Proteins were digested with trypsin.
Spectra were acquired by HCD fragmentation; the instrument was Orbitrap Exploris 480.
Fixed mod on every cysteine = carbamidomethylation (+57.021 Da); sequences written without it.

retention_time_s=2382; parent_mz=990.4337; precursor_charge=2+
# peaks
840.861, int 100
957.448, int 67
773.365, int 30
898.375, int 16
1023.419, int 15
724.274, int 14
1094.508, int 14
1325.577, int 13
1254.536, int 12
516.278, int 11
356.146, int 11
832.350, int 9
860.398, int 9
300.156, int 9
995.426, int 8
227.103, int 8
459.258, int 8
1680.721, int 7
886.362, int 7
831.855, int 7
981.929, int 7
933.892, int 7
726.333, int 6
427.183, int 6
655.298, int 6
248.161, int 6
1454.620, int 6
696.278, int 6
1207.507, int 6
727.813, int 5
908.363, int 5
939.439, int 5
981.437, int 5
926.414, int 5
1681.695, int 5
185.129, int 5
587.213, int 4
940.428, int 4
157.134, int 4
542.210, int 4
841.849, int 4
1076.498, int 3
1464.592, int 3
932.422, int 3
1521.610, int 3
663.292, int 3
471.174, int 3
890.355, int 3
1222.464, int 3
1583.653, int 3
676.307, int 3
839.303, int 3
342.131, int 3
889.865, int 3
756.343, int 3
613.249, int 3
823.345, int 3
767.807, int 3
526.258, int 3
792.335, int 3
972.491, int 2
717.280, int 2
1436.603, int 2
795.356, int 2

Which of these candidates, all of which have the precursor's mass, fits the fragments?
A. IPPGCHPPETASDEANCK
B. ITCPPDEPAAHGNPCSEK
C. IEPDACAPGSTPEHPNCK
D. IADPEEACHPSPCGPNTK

D, sequence IADPEEACHPSPCGPNTK. Matched b and y ions per candidate: 2 for A, 2 for B, 6 for C and 28 for D.

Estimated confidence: very high, 99%
Annotation: a2 (157.134); b2 (185.129); int(PE) (227.103); y2 (248.161); b3 (300.156); int(DPE) (342.131); int(PEE) (356.146); int(PEEA) (427.183); y4 (459.258); int(DPEE) (471.174); y5 (516.278); int(PEEAC) (587.213); b6 (655.298); y12^2 (663.292); y6 (676.307); int(PEEACH) (724.274); b7 (726.333); y13^2 (727.813); y7-NH3 (756.343); y7 (773.365); y14^2 (792.335); y15-H2O^2 (831.855); y15-NH3^2 (832.350); y15^2 (840.861); y8 (860.398); b8 (886.362); y16-NH3^2 (889.865); y16^2 (898.375); y17^2 (933.892); y9-H2O (939.439); y9-NH3 (940.428); y9 (957.448); p-H2O^2 (981.437); p-NH3^2 (981.929); a9 (995.426); b9 (1023.419); y10-H2O (1076.498); y10 (1094.508); b11 (1207.507); y11 (1254.536); y12 (1325.577); y13-H2O (1436.603); y13 (1454.620); b13 (1464.592); b14 (1521.610); y14 (1583.653); y15 (1680.721)